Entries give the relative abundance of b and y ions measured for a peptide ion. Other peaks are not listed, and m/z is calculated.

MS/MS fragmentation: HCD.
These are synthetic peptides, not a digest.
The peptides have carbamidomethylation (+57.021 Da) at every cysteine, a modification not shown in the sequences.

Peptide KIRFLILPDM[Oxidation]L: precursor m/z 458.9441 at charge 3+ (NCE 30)
[548.847,100] (b9++);
[442.808,67] (b7++);
[884.608,37] (b7);
[132.102,28] (y1);
[771.524,21] (b6);
[386.266,18] (b6++);
[622.365,17] (b10++);
[658.440,7] (b5);
[279.137,6] (y2);
[491.334,6] (b8++);
[329.724,4] (b5++);
[1096.688,4] (b9);
[491.217,3] (y4);
[398.287,1] (b3)

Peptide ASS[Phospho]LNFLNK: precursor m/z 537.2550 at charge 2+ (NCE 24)
[635.351,100] (y5);
[261.156,56] (y2);
[521.308,55] (y4);
[915.434,54] (y7);
[159.076,42] (b2);
[374.240,36] (y3);
[748.435,34] (y6);
[501.736,28] (y8++);
[147.113,19] (y1);
[326.075,14] (b3);
[553.202,11] (b5);
[700.270,7] (b6);
[1002.466,7] (y8);
[813.354,4] (b7);
[927.397,3] (b8);
[318.179,2] (y5++);
[439.159,1] (b4)

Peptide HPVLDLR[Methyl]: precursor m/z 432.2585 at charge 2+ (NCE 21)
[302.219,100] (y2);
[363.729,90] (y6++);
[726.451,65] (y6);
[562.298,48] (b5);
[235.119,24] (b2);
[629.398,20] (y5);
[530.330,12] (y4);
[417.246,3] (y3);
[189.135,2] (y1);
[334.187,2] (b3)

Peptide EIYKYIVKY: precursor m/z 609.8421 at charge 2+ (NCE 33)
[310.176,100] (y2);
[976.550,52] (y7);
[810.440,41] (b6);
[697.356,38] (b5);
[243.134,36] (b2);
[685.392,32] (y5);
[182.081,27] (y1);
[813.487,27] (y6);
[909.508,25] (b7);
[409.245,18] (y3);
[519.305,16] (b8++);
[488.779,13] (y7++);
[534.292,13] (b4);
[522.329,12] (y4);
[406.197,11] (b3);
[407.247,6] (y6++);
[545.321,5] (y8++)